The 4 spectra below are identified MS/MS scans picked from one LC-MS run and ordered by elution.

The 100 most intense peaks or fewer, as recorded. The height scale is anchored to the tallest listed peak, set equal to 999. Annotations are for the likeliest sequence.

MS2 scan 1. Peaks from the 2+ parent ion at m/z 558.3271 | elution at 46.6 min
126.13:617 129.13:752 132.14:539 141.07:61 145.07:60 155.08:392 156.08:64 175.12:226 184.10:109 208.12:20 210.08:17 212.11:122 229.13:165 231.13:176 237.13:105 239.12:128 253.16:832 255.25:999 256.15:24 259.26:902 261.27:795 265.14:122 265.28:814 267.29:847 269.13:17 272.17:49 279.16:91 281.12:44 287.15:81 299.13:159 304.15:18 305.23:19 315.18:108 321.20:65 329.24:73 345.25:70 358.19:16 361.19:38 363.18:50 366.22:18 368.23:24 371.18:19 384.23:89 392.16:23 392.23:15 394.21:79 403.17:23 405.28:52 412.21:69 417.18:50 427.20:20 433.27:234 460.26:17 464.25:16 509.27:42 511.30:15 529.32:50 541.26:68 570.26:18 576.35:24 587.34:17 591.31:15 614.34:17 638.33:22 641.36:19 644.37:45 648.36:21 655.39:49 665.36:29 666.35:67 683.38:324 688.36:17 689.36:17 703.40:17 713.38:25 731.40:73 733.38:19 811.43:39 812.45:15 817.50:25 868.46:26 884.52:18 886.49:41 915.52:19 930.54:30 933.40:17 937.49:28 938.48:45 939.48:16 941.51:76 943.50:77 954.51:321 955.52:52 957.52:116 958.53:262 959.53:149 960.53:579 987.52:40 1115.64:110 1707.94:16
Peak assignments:
* 175.12 = y1
* 272.17 = y2
* 529.32 = y5
* 683.38 = y7
* 433.27 = b1
* 587.34 = b3
* 644.37 = b4
* 731.40 = b5
* 368.23 = y3-NH3
* 511.30 = y5-H2O
* 256.15 = y5-H2O²⁺
* 666.35 = y7-NH3
* 713.38 = b5-H2O
* 405.28 = a1
* 1115.64 = prec
* 126.13 = reporter ion
* 129.13 = reporter ion
* 132.14 = reporter ion
Best hit: [+304.2071]-QPGGSIPR
Confidence: high
Observed mass: 1114.640 Da

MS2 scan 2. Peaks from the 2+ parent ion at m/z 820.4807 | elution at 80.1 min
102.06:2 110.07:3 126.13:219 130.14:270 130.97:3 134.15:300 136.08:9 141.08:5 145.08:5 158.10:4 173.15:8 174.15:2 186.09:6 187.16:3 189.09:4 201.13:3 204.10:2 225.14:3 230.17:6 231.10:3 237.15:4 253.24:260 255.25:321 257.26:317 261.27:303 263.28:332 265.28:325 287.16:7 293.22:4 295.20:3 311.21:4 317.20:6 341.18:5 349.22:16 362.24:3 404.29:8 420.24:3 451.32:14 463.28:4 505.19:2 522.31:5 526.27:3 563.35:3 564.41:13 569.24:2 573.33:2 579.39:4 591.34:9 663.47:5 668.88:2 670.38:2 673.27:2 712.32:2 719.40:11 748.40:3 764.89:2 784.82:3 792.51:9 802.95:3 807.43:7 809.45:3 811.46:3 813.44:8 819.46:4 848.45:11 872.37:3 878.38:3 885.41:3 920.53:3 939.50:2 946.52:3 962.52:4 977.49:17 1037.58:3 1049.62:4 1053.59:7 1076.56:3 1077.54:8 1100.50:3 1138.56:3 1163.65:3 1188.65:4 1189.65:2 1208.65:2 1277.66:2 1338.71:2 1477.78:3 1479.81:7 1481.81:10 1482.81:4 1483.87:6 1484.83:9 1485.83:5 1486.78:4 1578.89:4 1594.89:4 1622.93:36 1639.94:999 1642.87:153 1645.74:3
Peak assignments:
* 451.32 = y1
* 564.41 = y2
* 663.47 = y3
* 792.51 = y4
* 1049.62 = y7
* 362.24 = b1
* 463.28 = b2
* 591.34 = b3
* 719.40 = b5
* 848.45 = b6
* 977.49 = b7
* 1076.56 = b8
* 573.33 = b3-H2O
* 563.35 = a3
* 126.13 = reporter ion
* 130.14 = reporter ion
* 134.15 = reporter ion
Best hit: [+304.2071]-GTQGAEEVLK[+304.2071]
Confidence: high
Observed mass: 1638.947 Da

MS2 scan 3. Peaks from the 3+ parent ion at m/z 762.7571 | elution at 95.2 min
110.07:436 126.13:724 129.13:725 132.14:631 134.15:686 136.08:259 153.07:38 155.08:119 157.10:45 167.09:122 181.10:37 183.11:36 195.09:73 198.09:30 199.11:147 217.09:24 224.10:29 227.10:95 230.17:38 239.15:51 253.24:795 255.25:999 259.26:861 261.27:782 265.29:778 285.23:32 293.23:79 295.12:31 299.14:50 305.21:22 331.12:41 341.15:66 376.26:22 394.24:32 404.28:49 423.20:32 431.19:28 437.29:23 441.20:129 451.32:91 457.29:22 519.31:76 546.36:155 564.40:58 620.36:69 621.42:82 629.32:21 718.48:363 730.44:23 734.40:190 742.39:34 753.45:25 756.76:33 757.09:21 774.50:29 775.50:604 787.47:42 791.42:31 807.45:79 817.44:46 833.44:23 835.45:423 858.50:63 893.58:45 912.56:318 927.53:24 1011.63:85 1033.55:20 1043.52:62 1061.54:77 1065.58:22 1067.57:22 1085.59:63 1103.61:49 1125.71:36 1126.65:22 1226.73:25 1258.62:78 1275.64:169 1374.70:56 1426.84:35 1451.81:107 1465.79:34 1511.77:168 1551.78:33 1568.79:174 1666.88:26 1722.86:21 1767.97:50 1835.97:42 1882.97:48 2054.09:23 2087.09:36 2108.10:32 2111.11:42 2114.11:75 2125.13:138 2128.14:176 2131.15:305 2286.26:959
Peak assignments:
* 451.32 = y1
* 564.40 = y2
* 621.42 = y3
* 718.48 = y4
* 775.50 = y5
* 912.56 = y6
* 1011.63 = y7
* 1126.65 = y8
* 1451.81 = y11
* 1666.88 = y13
* 1767.97 = y14
* 1882.97 = y15
* 404.28 = b1
* 519.31 = b2
* 620.36 = b3
* 734.40 = b4
* 835.45 = b5
* 1061.54 = b7
* 1275.64 = b9
* 1374.70 = b10
* 1511.77 = b11
* 1568.79 = b12
* 1722.86 = b14
* 1835.97 = b15
* 817.44 = b5-H2O
* 1043.52 = b7-H2O
* 1258.62 = b9-NH3
* 1551.78 = b12-NH3
* 807.45 = a5
* 1033.55 = a7
* 756.76 = prec-H2O³⁺
* 2286.26 = prec
* 441.20 = int. PEVD
* 110.07 = Imm-H
* 305.21 = whole tag
* 126.13 = reporter ion
* 129.13 = reporter ion
* 132.14 = reporter ion
* 134.15 = reporter ion
* 757.09 = prec-H2O³⁺+i
Best hit: [+304.2071]-VDTNTPEVDVHGPGLK[+304.2071]
Confidence: very high
Observed mass: 2285.249 Da

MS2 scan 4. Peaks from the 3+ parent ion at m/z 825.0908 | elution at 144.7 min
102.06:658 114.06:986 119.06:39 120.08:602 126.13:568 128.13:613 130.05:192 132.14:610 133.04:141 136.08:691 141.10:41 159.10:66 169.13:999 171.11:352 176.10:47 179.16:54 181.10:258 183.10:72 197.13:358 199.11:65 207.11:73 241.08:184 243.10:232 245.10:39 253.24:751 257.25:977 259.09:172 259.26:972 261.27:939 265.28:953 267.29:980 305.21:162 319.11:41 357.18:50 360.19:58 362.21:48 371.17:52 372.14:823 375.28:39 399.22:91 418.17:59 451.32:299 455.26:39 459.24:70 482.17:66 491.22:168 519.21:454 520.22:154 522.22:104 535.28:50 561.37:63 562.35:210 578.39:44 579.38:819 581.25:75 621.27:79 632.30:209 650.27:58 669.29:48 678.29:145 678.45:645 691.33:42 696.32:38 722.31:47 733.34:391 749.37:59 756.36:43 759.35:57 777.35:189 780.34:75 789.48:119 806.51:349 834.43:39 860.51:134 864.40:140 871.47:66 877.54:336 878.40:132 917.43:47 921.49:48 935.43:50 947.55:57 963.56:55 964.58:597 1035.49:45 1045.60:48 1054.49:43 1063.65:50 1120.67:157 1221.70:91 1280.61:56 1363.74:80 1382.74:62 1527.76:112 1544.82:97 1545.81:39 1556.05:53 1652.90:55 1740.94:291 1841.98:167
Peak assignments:
* 451.32 = y1
* 579.38 = y2
* 678.45 = y3
* 806.51 = y4
* 877.54 = y5
* 964.58 = y6
* 1063.65 = y7
* 1120.67 = y8
* 1221.70 = y9
* 1544.82 = y11
* 1740.94 = y13
* 1841.98 = y14
* 921.49 = y14²⁺
* 114.06 = b1
* 243.10 = b2
* 372.14 = b3
* 519.21 = b4
* 733.34 = b6
* 561.37 = y2-H2O
* 562.35 = y2-NH3
* 789.48 = y4-NH3
* 860.51 = y5-NH3
* 947.55 = y6-NH3
* 1363.74 = y10-H2O
* 1527.76 = y11-NH3
* 491.22 = a4
* 169.13 = int. PV-CO
* 181.10 = int. TP-H2O
* 197.13 = int. PV
* 199.11 = int. TP
* 241.08 = int. EE-H2O
* 259.09 = int. EE
* 319.11 = int. C[+57.0215]TG
* 362.21 = int. FIT
* 418.17 = int. C[+57.0215]TGV
* 621.27 = int. PVYC[+57.0215]T
* 678.29 = int. PVYC[+57.0215]TG
* 102.06 = Imm-E
* 120.08 = Imm-F
* 133.04 = Imm-C(cam)
* 136.08 = Imm-Y
* 126.13 = reporter ion
* 128.13 = reporter ion
* 132.14 = reporter ion
Best hit: [+42.0106]-AEEFITPVYC[+57.0215]TGVSAQVQK[+304.2071]
Confidence: very high
Observed mass: 2472.251 Da

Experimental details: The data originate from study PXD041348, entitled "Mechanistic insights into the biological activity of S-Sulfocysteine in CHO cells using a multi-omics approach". Sample species: Cricetulus griseus. Sample conditions: run type: fraction series; strain: CHO-K1 GS; material: cells; extract: tryptic peptides, high pH reversed-phase fraction; fraction: fraction 2. Digestion enzyme: trypsin. Tandem mass spectra were obtained on timsTOF Pro.